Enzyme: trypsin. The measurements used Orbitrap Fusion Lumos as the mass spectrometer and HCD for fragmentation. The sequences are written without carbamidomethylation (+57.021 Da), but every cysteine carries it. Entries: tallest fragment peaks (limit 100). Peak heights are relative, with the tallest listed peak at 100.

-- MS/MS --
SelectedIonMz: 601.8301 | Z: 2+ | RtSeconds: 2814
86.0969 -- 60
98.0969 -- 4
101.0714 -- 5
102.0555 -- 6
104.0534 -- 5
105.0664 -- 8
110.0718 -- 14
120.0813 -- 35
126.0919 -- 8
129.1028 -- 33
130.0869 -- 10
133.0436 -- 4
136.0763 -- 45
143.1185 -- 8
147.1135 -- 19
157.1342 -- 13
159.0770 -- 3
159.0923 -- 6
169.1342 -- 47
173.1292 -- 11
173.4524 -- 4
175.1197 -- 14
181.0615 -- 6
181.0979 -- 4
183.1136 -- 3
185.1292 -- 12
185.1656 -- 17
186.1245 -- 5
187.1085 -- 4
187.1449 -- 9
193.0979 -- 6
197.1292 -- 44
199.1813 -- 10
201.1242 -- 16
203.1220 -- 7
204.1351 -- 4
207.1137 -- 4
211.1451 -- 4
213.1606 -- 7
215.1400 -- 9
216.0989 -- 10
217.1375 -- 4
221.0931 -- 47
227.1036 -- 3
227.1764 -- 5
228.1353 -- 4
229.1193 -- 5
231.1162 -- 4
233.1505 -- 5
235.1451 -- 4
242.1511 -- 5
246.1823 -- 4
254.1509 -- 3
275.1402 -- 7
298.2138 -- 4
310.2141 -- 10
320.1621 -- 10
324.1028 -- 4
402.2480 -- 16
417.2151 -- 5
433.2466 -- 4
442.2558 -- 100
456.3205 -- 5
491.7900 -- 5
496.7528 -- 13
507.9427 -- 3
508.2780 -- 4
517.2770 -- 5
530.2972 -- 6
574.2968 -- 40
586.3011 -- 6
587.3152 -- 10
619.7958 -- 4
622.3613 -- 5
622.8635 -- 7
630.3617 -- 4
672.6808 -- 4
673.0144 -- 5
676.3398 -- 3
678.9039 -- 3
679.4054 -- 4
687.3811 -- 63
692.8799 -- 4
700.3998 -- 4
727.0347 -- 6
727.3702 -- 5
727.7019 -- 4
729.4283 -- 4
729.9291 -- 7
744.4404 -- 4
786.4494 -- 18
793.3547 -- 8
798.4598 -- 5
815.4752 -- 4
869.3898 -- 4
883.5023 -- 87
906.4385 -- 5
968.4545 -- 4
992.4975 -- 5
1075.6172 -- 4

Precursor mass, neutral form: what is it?
The expression (m/z − 1.00728) × 2 evaluates to 1201.646 Da.

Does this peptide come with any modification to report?
Modifications to report: none.

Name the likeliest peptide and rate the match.
YGVPVIGDGGLR (0.99)

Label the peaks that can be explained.
imm(L/I) (86.0969); imm(Y) (136.0763); VP-CO internal (169.1342); y1 (175.1197); VI-CO internal (185.1656); a2 (193.0979); VP internal (197.1292); VI internal (213.1606); b2 (221.0931); GGL internal (228.1353); GVP internal (254.1509); PVI internal (310.2141); b3 (320.1621); y4 (402.2480); b4 (417.2151); y9-H2O^2 (433.2466); y9^2 (442.2558); y10^2 (491.7900); y5 (517.2770); y6 (574.2968); y7 (687.3811); y8 (786.4494); y9 (883.5023)

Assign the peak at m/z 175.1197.
The ion at m/z 175.1197 is y1, corresponding to the last residue (R), charge 1+.

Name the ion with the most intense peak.
Assignment for m/z 442.2558: y9^2, i.e. the last 9 residues (PVIGDGGLR), charge 2+.

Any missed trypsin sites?
It has none.